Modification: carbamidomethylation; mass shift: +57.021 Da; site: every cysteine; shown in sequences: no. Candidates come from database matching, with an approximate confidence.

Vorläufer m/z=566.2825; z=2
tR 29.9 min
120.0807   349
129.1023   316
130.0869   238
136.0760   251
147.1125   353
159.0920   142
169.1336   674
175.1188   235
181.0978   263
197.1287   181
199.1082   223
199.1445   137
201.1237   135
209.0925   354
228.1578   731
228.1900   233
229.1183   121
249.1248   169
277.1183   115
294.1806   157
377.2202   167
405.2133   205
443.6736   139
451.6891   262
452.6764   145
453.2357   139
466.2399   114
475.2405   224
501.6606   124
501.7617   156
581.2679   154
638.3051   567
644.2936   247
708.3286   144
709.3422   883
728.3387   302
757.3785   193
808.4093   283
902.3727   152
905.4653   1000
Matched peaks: 136.0760 [immonium Y], 159.0920 [immonium W], 169.1336 [PV-CO internal], 175.1188 [y(1)], 197.1287 [PV internal], 199.1082 [a(2)], 209.0925 [b(2)-H2O], 294.1806 [PPV internal], 405.2133 [b(4)-H2O], 453.2357 [y(7)++], 475.2405 [y(3)], 501.7617 [y(8)++], 638.3051 [y(4)], 709.3422 [y(5)], 808.4093 [y(6)], 905.4653 [y(7)]
Ranking:
- EPPVAYWNR, probability 0.99
Chemical formula: C53H74N14O14; Monoisotopic mass: 1130.5509 Da; Share of listed intensity explained: 52%; Backbone bonds with an ion: 7 of 8; Neutral mass: 1130.550 Da; Order taken from the database: W7-N8

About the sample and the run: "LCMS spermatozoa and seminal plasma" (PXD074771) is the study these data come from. Material from Equus caballus was analysed. The sample: material: spermatozoa (semen pellet). The peptides come from proteins digested with trypsin. Tandem mass spectra were obtained on Q Exactive HF by means of HCD fragmentation.